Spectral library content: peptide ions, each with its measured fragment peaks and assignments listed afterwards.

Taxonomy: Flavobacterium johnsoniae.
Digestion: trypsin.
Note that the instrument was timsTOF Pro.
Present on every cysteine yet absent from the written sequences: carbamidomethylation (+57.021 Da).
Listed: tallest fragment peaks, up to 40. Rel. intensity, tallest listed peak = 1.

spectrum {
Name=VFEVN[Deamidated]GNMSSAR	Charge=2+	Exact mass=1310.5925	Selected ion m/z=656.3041
# m/z (Th)	int	Annotation
214.0880	0.051
254.1500	0.066
272.1680	0.066
274.1860	0.071
287.1000	0.076	N[Deamidated]GN internal
376.1880	0.525	b3
420.2200	0.162	y4
439.1390	0.072
460.2520	0.139
475.2580	0.105	b4
493.2780	0.180
534.2390	0.096	y5-17
547.2230	0.075
550.2760	0.055
556.2630	0.108
572.2540	0.043
625.2950	0.056
634.2690	0.042
658.3040	0.181
660.3660	0.138
661.3770	0.250
665.2950	0.104	y6
722.3190	0.213	y7
820.3890	0.124
837.3500	1.000	y8
877.4160	0.570
936.4110	0.756	y9
986.4110	0.061
987.3100	0.043
1040.4800	0.466
1048.4510	0.067	b10-18
1065.4611	0.240	y10
1111.5190	0.120
1119.6360	0.064
1175.6160	0.083
1198.5480	0.087
1199.5670	0.056
1212.5200	0.297	y11
1293.6110	0.162
1312.6740	0.439
}
Match confidence: secure, 99%

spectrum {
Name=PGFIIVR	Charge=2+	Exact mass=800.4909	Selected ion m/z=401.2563
# m/z (Th)	int	Annotation
215.1390	0.013
234.1220	0.071
242.0930	0.016
244.1690	0.056
257.1590	0.022	y2-17
274.1870	0.025	y2
276.1620	0.012
302.1450	0.024	b3
311.2420	0.021
318.1730	0.044
319.1590	0.017
370.2460	0.046	y3-17
371.2290	0.020
387.2710	0.176	y3
389.2630	0.029
391.2460	0.021
404.1670	0.020
415.2400	0.040	b4
430.2430	0.023
431.2640	0.044	GFII internal
448.2010	0.039
460.2620	0.015
500.3560	0.124	y4
510.3450	0.024
516.2480	0.015
521.3060	0.053
530.3380	0.030
545.2730	0.016
569.2920	0.022
577.3170	0.012
630.4070	0.013
647.4220	0.293	y5
662.4230	0.042
669.4110	0.013
674.3110	0.032
691.3620	0.068
704.4470	1.000	y6
803.4220	0.012
1033.5740	0.028
1148.7321	0.024
}
Match confidence: secure, 99%

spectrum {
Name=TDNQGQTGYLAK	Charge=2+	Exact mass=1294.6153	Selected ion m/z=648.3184
# m/z (Th)	int	Annotation
331.2360	0.146	y3
348.1500	0.077
435.2170	0.121
460.1770	0.072
487.2590	0.064
499.1810	0.133	b5-17
507.2020	0.078
515.2600	0.094
540.2780	0.113	y10^2+
551.3240	0.261	y5
563.2420	0.064
575.2770	0.082
584.2900	0.138
620.2070	0.126
627.2270	0.074	b6-17
639.3080	0.101	precursor-18^2+
650.3170	0.127
652.3670	0.431	y6
661.3850	0.073
707.2760	0.085
763.3990	0.083	y7-17
776.4090	0.154
780.4180	0.093	y7
802.3270	0.072	b8
834.4100	0.077
837.4460	0.693	y8
923.3760	0.116
941.3980	0.067
947.4520	0.100
965.4430	0.073
1020.4510	0.069
1027.4871	0.085
1045.5050	0.259
1062.5160	0.112	y10-17
1244.5861	0.120
1251.6331	0.195
1261.5811	0.123
1278.6300	0.593
1280.6190	0.135
1296.6320	1.000
}
Match confidence: secure, 99%